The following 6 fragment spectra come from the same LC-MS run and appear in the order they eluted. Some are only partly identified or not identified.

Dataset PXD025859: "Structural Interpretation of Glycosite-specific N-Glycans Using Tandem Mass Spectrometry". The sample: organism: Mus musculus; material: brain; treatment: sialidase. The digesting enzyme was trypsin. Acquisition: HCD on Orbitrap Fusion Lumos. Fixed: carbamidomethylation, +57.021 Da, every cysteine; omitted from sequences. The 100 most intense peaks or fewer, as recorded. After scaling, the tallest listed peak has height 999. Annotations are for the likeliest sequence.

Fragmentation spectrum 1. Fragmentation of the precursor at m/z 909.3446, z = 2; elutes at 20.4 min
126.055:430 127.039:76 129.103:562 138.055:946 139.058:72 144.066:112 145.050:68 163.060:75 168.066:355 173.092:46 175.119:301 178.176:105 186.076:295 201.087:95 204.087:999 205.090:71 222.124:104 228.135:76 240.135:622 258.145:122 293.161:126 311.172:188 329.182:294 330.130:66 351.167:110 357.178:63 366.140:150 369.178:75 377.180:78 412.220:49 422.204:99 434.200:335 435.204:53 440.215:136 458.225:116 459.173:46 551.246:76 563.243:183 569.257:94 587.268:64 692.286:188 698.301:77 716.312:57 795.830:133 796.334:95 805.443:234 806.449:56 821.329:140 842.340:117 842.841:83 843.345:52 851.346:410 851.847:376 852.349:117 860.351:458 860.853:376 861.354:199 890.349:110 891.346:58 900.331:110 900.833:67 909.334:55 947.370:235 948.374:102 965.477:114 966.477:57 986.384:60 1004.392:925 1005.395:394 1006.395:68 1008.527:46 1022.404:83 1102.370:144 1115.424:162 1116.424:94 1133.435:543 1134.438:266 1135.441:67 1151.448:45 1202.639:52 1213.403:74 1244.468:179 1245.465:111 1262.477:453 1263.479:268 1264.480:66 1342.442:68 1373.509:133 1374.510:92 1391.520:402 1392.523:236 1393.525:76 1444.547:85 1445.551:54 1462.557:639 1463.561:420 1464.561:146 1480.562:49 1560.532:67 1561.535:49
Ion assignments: internal-AE-CO = 173.092 | y1 = 175.119 | internal-AE = 201.087 | b2-H2O = 240.135 | b2 = 258.145 | b3-H2O = 311.172 | b3 = 329.182 | internal-AEE = 330.130 | y3 = 377.180 | y4 = 434.200 | y4 isotope = 435.204 | b4-H2O = 440.215 | b4 = 458.225 | internal-AEEE = 459.173 | y5 = 563.243 | b5-H2O = 569.257 | b5 = 587.268 | y6 = 692.286 | b6-H2O = 698.301 | b6 = 716.312 | y15-H3PO4^2+ = 795.830 | y15-H3PO4^2+ isotope = 796.334 | y7 = 821.329 | precursor-H3PO4^2+ = 860.351 | precursor-H3PO4^2+ isotope = 860.853 | precursor-H3PO4^2+ 2nd isotope = 861.354 | y8-H3PO4 = 890.349 | y8-H3PO4 isotope = 891.346 | precursor-H2O^2+ = 900.331 | precursor-H2O^2+ isotope = 900.833 | y9-H3PO4 = 947.370 | y9-H3PO4 isotope = 948.374 | y10-H3PO4 = 1004.392 | y10-H3PO4 isotope = 1005.395 | y10-H3PO4 2nd isotope = 1006.395 | y10 = 1102.370 | y11-H3PO4 = 1133.435 | y11-H3PO4 isotope = 1134.438 | y11-H3PO4 2nd isotope = 1135.441 | y11-H2O = 1213.403 | y12-H3PO4 = 1262.477 | y12-H3PO4 isotope = 1263.479 | y12-H3PO4 2nd isotope = 1264.480 | y12-H2O = 1342.442 | y13-H3PO4 = 1391.520 | y13-H3PO4 isotope = 1392.523 | y13-H3PO4 2nd isotope = 1393.525 | y14-H3PO4 = 1462.557 | y14-H3PO4 isotope = 1463.561 | y14-H3PO4 2nd isotope = 1464.561 | y14 = 1560.532 | y14 isotope = 1561.535
Leading candidate: EKAEEEGGS[Phospho]EEEGSDR
Confidence: 0.99
PTMs: phosphorylation on S9 | Mass error: +6.1 ppm | Backbone bonds with an ion: 11 of 15 | Taxon: Mus musculus

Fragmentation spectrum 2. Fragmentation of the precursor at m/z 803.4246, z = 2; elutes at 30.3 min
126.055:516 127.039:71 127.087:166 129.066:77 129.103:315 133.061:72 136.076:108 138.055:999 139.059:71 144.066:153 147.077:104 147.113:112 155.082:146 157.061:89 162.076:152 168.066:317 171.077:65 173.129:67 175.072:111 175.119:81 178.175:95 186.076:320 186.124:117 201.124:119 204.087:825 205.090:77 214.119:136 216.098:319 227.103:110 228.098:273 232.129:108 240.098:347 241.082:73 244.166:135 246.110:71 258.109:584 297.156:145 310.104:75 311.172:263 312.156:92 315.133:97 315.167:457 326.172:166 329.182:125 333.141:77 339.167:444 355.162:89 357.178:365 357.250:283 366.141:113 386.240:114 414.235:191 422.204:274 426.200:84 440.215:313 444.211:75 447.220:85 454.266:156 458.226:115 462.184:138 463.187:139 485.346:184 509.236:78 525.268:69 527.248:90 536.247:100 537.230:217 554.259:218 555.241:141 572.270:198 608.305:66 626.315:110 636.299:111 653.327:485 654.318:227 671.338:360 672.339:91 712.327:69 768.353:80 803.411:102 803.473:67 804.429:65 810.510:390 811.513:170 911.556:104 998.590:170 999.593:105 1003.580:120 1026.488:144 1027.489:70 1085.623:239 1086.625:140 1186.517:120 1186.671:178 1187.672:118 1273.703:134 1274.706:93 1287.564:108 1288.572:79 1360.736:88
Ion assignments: y1-H2O = 129.103 | a2 = 147.077 | y1 = 147.113 | b2-H2O = 157.061 | b2 = 175.072 | b3-H2O = 228.098 | b3 = 246.110 | b4-H2O = 315.133 | b4 = 333.141 | y3 = 357.250 | y4 = 485.346 | y7 = 810.510 | y7 isotope = 811.513 | y8 = 911.556 | y9 = 998.590 | y9 isotope = 999.593 | y10 = 1085.623 | y10 isotope = 1086.625 | y11 = 1186.671 | y11 isotope = 1187.672 | y12 = 1273.703 | y12 isotope = 1274.706 | y13 = 1360.736
Leading candidate: SSASSTSSTPEVKPLK
Confidence: 0.99
PTMs: none | Mass error: +5.5 ppm | Backbone bonds with an ion: 11 of 15

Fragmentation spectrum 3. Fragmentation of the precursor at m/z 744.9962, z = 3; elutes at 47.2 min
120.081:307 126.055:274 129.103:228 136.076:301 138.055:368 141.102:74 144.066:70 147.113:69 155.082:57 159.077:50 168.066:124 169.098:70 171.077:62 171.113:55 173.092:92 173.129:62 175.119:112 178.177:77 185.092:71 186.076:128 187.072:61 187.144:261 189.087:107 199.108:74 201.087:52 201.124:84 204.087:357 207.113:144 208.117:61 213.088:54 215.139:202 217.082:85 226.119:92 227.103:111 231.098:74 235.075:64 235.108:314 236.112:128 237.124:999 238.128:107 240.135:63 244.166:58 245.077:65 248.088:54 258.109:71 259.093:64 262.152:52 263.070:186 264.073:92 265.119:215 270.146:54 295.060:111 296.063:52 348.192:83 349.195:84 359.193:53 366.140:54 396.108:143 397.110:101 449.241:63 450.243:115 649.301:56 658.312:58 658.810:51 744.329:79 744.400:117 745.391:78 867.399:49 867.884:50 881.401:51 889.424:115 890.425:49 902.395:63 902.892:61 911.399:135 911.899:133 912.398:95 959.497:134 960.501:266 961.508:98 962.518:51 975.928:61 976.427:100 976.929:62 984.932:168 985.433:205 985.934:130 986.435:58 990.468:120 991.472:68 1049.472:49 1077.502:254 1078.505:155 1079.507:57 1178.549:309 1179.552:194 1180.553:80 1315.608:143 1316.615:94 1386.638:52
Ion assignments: immonium F = 120.081 | immonium Y = 136.076 | y1 = 175.119 | a2 = 237.124 | a2 isotope = 238.128 | b2 = 265.119 | y7-H2O^2+ = 359.193 | y13-H2O^2+ = 649.301 | y13^2+ = 658.312 | y13^2+ isotope = 658.810 | y17^2+ = 867.884 | y9 = 889.424 | y9 isotope = 890.425 | y18-H2O^2+ = 902.395 | y18-H2O^2+ isotope = 902.892 | y18^2+ = 911.399 | y18^2+ isotope = 911.899 | y18^2+ 2nd isotope = 912.398 | y19-H2O^2+ = 975.928 | y19-NH3^2+ = 976.427 | y19-NH3^2+ isotope = 976.929 | y19^2+ = 984.932 | y19^2+ isotope = 985.433 | y19^2+ 2nd isotope = 985.934 | y19^2+ 3rd isotope = 986.435 | y10 = 990.468 | y10 isotope = 991.472 | y11 = 1077.502 | y11 isotope = 1078.505 | y11 2nd isotope = 1079.507 | y12 = 1178.549 | y12 isotope = 1179.552 | y12 2nd isotope = 1180.553 | y13 = 1315.608 | y13 isotope = 1316.615 | y14 = 1386.638
Leading candidate: TYFSCTSAHTSTGD[Dehydrated]GTAMVTR
Confidence: 0.35
Also possible: TYFSCTSAHTSTGDGT[Dehydrated]AMVTR (prob. 0.25); TYFSCTSAHTSTGDGTAMVT[Dehydrated]R (prob. 0.25)

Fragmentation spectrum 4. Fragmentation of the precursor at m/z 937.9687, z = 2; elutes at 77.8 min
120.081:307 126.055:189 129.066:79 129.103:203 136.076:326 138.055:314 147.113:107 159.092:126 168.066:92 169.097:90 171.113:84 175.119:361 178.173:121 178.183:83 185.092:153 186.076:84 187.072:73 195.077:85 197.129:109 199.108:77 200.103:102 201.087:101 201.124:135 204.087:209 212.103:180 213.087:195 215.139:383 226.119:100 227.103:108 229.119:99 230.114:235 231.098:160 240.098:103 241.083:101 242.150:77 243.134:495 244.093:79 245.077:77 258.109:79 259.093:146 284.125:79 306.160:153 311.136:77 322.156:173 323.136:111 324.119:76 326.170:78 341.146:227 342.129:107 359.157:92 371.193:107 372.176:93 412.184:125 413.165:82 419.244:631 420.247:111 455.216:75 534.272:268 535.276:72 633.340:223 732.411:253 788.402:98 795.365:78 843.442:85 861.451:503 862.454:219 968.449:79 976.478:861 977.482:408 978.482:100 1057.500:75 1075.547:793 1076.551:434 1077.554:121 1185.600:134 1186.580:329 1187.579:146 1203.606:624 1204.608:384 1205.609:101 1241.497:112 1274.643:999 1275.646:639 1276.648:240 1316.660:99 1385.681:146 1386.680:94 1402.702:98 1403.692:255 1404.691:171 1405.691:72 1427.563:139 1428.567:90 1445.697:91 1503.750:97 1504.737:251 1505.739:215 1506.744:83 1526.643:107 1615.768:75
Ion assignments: y1 = 175.119 | internal-AQ = 200.103 | internal-Q[Deamidated]A = 201.087 | internal-EV-CO = 201.124 | internal-QT-H2O = 212.103 | internal-TQ[Deamidated]-H2O = 213.087 | a2 = 215.139 | internal-EV = 229.119 | internal-QT = 230.114 | internal-TQ[Deamidated] = 231.098 | b2 = 243.134 | internal-DE = 245.077 | internal-Q[Deamidated]Q = 258.109 | y2 = 306.160 | internal-Q[Deamidated]QT-H2O = 341.146 | internal-Q[Deamidated]QT = 359.157 | b3 = 371.193 | y3 = 419.244 | y3 isotope = 420.247 | b4-NH3 = 455.216 | y4 = 534.272 | y4 isotope = 535.276 | y5 = 633.340 | y6 = 732.411 | y7-H2O = 843.442 | y7 = 861.451 | y7 isotope = 862.454 | y8 = 976.478 | y8 isotope = 977.482 | y8 2nd isotope = 978.482 | y9 = 1075.547 | y9 isotope = 1076.551 | y9 2nd isotope = 1077.554 | y10-H2O = 1185.600 | y10-NH3 = 1186.580 | y10-NH3 isotope = 1187.579 | y10 = 1203.606 | y10 isotope = 1204.608 | y10 2nd isotope = 1205.609 | y11 = 1274.643 | y11 isotope = 1275.646 | y11 2nd isotope = 1276.648 | y12-H2O = 1385.681 | y12-H2O isotope = 1386.680 | y12 = 1403.692 | y12 isotope = 1404.691 | y12 2nd isotope = 1405.691 | y13 = 1504.737 | y13 isotope = 1505.739 | y13 2nd isotope = 1506.744 | y14-NH3 = 1615.768
Leading candidate: LQ[Deamidated]QTQ[Deamidated]AQVDEVVDIMR
Confidence: 0.85
Also possible: LQ[Deamidated]Q[Deamidated]TQAQVDEVVDIMR (prob. 0.15)
PTMs: deamidation on Q2 and deamidation on Q5 | Mass error: +7.3 ppm | Backbone bonds with an ion: 14 of 15

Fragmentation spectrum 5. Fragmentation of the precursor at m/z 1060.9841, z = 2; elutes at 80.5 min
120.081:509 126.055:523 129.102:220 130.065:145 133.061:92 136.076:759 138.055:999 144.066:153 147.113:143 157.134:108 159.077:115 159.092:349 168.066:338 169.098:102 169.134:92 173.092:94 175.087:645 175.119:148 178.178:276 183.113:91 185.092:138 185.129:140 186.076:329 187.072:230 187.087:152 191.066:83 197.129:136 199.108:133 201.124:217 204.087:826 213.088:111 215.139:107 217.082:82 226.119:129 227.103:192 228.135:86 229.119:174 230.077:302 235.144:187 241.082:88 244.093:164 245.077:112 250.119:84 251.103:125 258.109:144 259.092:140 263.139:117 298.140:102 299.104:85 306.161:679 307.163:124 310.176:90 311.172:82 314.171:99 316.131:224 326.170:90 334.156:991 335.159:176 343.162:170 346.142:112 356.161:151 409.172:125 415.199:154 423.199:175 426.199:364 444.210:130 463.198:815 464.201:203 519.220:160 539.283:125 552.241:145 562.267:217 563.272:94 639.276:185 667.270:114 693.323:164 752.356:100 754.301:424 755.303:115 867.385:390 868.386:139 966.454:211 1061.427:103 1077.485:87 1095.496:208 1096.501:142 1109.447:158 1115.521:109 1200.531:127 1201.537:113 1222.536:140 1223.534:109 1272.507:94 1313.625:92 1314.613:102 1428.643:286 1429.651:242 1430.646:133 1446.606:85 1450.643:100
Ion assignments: immonium F = 120.081 | immonium Y = 136.076 | immonium W = 159.092 | a2 = 306.161 | a2 isotope = 307.163 | internal-IDP = 326.170 | b2 = 334.156 | b2 isotope = 335.159 | internal-WEV = 415.199 | internal-HGID = 423.199 | b3 = 463.198 | b3 isotope = 464.201 | internal-PSGNY = 519.220 | b4 = 562.267 | b4 isotope = 563.272 | y7 = 693.323 | y11 = 1115.521 | b10 = 1200.531 | b10 isotope = 1201.537 | b11 = 1313.625 | b12 = 1428.643 | b12 isotope = 1429.651 | b12 2nd isotope = 1430.646 | y14 = 1446.606
Leading candidate: FWEVISDEHGIDPSGNYVG
Confidence: 0.85
PTMs: none | Mass error: +2.3 ppm | Backbone bonds with an ion: 8 of 18

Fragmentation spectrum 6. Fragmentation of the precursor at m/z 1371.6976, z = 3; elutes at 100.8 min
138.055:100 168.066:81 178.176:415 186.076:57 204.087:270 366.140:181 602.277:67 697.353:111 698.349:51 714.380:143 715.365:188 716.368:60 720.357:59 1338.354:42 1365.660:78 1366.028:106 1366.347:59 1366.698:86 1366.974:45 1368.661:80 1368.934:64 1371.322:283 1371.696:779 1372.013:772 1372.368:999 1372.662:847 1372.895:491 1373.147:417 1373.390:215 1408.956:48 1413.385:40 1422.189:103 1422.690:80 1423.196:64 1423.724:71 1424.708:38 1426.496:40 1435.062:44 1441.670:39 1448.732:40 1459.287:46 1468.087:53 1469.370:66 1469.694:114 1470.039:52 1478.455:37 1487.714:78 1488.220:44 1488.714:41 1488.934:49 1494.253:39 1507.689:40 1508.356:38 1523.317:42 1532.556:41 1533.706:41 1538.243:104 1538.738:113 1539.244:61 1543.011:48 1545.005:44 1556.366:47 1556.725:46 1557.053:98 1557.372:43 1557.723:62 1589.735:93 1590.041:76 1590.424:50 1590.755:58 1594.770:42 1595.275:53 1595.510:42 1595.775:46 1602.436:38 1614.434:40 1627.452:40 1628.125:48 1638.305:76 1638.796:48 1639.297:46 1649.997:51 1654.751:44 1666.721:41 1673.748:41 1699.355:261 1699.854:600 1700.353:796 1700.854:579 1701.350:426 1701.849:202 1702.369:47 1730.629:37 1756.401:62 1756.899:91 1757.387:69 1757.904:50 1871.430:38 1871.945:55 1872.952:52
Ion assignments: b7-NH3 = 697.353 | b7 = 714.380 | precursor-NH3^3+ = 1365.660 | y25^2+ = 1422.189 | y25^2+ isotope = 1422.690 | y25^2+ 2nd isotope = 1423.196 | y26^2+ = 1487.714 | y26^2+ isotope = 1488.220 | y26^2+ 2nd isotope = 1488.714 | y27^2+ = 1538.243 | y27^2+ isotope = 1538.738 | y27^2+ 2nd isotope = 1539.244 | y28^2+ = 1594.770 | y28^2+ isotope = 1595.275 | y28^2+ 2nd isotope = 1595.775 | y30^2+ = 1699.854 | y30^2+ isotope = 1700.353 | y30^2+ 2nd isotope = 1700.854 | y30^2+ 3rd isotope = 1701.350
Leading candidate: NGSITQIPILTMPN[Deamidated]DDITHPIPDLTGYITEGQIYVDR selected as M+1
Confidence: 0.25
Also possible: NGSITQ[Deamidated]IPILTMPN[Deamidated]DDITHPIPDLTGYITEGQIYVDR (prob. 0.25); NGSITQ[Deamidated]IPILTMPNDDITHPIPDLTGYITEGQ[Deamidated]IYVDR (prob. 0.05)